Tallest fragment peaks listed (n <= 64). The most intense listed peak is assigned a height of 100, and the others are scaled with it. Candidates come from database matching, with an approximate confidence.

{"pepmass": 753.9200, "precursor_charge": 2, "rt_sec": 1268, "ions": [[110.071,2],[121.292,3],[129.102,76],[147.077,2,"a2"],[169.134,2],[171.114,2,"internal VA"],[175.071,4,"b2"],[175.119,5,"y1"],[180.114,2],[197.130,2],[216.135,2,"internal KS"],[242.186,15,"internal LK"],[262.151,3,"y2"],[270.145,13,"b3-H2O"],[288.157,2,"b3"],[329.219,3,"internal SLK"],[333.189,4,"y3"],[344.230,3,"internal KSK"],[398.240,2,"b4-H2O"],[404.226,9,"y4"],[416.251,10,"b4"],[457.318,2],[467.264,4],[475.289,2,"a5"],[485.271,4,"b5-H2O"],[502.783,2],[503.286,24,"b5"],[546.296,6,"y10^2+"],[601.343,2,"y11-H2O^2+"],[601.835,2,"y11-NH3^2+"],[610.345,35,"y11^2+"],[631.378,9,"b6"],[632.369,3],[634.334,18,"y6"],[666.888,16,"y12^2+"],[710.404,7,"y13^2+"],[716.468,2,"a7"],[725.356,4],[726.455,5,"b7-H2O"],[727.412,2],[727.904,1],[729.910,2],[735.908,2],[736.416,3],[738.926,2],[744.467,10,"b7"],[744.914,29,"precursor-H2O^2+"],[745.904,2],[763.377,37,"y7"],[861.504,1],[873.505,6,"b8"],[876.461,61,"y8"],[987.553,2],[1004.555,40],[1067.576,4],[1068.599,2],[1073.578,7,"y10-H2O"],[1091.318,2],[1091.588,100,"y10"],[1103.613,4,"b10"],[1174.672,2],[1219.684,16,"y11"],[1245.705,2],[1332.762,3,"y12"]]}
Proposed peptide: SSLKSKLEMVAASR
Match probability: 0.99
Not ruled out: nothing close
Modified residues: none
Molecular formula: C63H115N19O21S
Explained intensity: 74%
Bond coverage: 12 of 13
Protein match: Capsular exopolysaccharide family (Amuc_1413, B2UKW3)
Position in protein: 333-346
Species: Akkermansia muciniphila
Precursor neutral mass: 1505.825 Da
Residues the ladder does not order: M9-V10

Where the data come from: The sample comes from Akkermansia muciniphila ATCC BAA-835. The sample: strain: MucT (ATCC BAA-835); material: cells; medium: basal medium; treatment: vehicle control; time: 21 h. The sample was digested using trypsin. Setup: Orbitrap Exploris 480, HCD.